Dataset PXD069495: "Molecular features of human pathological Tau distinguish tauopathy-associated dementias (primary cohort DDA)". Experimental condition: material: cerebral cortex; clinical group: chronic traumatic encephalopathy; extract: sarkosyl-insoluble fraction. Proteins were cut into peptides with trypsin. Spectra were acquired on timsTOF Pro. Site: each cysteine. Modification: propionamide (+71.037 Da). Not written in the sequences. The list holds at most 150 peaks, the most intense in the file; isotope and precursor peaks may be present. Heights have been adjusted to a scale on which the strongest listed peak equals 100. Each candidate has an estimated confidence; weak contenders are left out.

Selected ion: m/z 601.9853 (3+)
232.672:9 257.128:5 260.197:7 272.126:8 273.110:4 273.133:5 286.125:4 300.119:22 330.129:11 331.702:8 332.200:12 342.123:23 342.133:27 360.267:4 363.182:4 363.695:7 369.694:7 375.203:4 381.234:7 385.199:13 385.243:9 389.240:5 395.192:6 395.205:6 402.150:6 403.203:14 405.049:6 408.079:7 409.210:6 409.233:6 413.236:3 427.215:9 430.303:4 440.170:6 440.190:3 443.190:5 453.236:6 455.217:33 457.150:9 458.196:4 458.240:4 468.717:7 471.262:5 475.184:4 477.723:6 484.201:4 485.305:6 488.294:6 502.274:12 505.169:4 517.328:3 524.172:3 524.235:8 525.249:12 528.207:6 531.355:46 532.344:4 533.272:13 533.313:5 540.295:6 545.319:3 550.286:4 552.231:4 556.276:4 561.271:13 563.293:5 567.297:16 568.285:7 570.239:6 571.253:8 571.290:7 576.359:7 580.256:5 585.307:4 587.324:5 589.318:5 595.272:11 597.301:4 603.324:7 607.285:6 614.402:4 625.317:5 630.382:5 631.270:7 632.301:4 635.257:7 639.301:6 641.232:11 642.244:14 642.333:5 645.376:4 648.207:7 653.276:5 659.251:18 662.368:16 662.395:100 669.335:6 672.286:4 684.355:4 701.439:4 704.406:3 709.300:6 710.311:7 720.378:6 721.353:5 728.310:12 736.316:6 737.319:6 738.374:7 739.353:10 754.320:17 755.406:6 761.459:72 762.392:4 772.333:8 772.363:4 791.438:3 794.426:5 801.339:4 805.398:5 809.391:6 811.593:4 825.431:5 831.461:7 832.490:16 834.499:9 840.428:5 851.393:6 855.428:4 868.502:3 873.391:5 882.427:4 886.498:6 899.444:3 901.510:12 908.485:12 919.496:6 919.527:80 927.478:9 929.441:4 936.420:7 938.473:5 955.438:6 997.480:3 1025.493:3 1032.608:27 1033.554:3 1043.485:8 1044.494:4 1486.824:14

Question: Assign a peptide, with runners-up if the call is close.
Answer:
1) DTTPDELLSAVMTAVLK	confident

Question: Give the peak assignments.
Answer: 260.20 y2, 300.12 b3-18, 331.70 y6^2, 381.23 y7^2, 385.24 int(LLSA), 403.20 int(AVMT), 430.30 y4, 531.36 y5, 641.23 b6-18, 645.38 y6-17, 659.25 b6, 662.40 y6, 754.32 b7-18, 761.46 y7, 772.33 b7, 794.43 y15^2, 832.49 y8, 901.51 y9-18, 919.53 y9, 1025.49 b10-18, 1032.61 y10, 1043.49 b10, 1044.49 b10+i, 1486.82 y14

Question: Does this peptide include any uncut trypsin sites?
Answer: No missed cleavages.

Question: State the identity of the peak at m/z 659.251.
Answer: The peak at m/z 659.251 is the ion b6, which here means the first 6 residues (DTTPDE), charge 1+.

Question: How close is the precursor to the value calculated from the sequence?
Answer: The error is +0.3 ppm, given a calculated m/z of 601.9851.